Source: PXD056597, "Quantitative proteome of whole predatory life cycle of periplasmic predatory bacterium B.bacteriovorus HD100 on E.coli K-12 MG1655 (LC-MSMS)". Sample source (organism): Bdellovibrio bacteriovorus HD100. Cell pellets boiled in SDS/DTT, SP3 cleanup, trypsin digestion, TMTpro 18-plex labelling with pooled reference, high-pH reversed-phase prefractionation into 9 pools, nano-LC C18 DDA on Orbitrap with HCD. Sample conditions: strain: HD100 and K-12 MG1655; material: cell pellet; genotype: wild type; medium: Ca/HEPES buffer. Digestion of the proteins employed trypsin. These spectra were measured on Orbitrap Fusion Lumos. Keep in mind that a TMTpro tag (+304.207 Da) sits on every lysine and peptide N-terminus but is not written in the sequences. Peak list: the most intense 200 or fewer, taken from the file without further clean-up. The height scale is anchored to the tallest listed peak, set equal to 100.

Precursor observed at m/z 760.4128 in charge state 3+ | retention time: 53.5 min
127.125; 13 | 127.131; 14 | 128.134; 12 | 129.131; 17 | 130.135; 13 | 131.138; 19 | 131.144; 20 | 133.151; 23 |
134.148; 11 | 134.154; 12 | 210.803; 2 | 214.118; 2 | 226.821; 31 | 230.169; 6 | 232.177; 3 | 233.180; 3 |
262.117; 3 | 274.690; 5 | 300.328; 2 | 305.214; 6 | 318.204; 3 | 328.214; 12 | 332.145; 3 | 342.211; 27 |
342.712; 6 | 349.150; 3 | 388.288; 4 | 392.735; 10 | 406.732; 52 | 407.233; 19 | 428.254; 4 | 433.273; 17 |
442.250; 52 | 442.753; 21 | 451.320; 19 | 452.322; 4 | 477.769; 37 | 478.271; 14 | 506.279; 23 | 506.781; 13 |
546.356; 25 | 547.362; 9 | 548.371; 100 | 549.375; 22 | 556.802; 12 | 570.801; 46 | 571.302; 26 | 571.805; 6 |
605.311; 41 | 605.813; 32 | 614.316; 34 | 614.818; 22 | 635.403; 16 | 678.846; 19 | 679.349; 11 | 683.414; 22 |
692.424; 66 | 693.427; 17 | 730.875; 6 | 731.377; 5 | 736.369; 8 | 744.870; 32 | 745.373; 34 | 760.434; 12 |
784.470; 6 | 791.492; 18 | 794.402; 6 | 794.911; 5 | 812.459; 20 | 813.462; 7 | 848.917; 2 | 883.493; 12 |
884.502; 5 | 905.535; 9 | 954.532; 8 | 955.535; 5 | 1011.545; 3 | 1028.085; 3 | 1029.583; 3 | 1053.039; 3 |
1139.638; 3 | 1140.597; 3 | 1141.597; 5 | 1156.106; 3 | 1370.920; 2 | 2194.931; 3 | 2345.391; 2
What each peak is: y1 +K at 451.320, y2 +P at 548.371, y2²⁺ at 274.690, y3 +S at 635.403, y3²⁺ at 318.204, y4 +G at 692.424, y5 +V at 791.492, y6 +N at 905.535, y8 +SF at 1139.638, b1 +Q at 433.273, b2 +I at 546.356, b3 +H at 683.414, b3²⁺ at 342.211, b4 +E at 812.459, b4²⁺ at 406.732, b5 +A at 883.493, b5²⁺ at 442.250, b6 +A at 954.532, b6²⁺ at 477.769, b7 +G at 1011.545, b7²⁺ at 506.279, b8 +E at 1140.597, b8²⁺ at 570.801, b9²⁺ +S at 614.316, b11²⁺ +FN at 744.870, b12²⁺ +V at 794.402, b9-H2O²⁺ at 605.311, b10-H2O²⁺ at 678.846, NV internal at 214.118, FN internal at 262.117, SFN internal at 349.150, intact tag at 305.214, reporter ion at 127.125, reporter ion at 127.131, reporter ion at 128.134, reporter ion at 129.131, reporter ion at 130.135, reporter ion at 131.138, reporter ion at 131.144, reporter ion at 133.151, reporter ion at 134.148, reporter ion at 134.154, b3²⁺ iso1 at 342.712, b4²⁺ iso1 at 407.233, b5²⁺ iso1 at 442.753, y1 iso1 at 452.322, b6²⁺ iso1 at 478.271, b7²⁺ iso1 at 506.781, b2 iso1 at 547.362, y2 iso1 at 549.375, b8²⁺ iso1 at 571.302, b8²⁺ iso2 at 571.805, b9-H2O²⁺ iso1 at 605.813, b9²⁺ iso1 at 614.818, b10-H2O²⁺ iso1 at 679.349, y4 iso1 at 693.427, b11²⁺ iso1 at 745.373, b12²⁺ iso1 at 794.911, b4 iso1 at 813.462, b5 iso1 at 884.502, b6 iso1 at 955.535
What it could be:
1) QIHEAAGESFNVGSPK 0.99
Modifications: only the fixed ones | Calculated monoisotopic mass: 2278.2203 Da | Error: -1.6 ppm | Matched intensity: 88% | Source protein: DNA polymerase I (polA, Q6MPP6) | Protein's organism: Bdellovibrio bacteriovorus | Observed mass: 2278.217 Da | Stretches of unproven order: none